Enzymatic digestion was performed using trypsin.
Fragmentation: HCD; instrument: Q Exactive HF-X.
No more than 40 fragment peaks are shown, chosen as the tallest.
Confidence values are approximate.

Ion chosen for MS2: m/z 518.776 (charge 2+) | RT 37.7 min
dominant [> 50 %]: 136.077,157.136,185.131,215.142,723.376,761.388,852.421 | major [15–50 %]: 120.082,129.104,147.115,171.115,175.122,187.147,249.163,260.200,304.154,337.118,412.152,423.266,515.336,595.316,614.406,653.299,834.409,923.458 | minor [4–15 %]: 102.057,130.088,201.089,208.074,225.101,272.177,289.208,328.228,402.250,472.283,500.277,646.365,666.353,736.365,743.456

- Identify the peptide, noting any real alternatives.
  LAEGAGDYLK [99%]

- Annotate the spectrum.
  y(1) = 147.115, y(2) = 260.200, y(3) = 423.266, y(5) = 595.316, y(6) = 666.353, y(7) = 723.376, y(8) = 852.421, y(9) = 923.458, b(2) = 185.131, y(1)-H2O = 129.104, y(1)-NH3 = 130.088, y(8)-H2O = 834.409, a(2) = 157.136, int AE = 201.089, imm. E = 102.057, imm. Y = 136.077

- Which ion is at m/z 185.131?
  m/z 185.131 represents b(2), namely the first 2 residues (LA), charge 1+.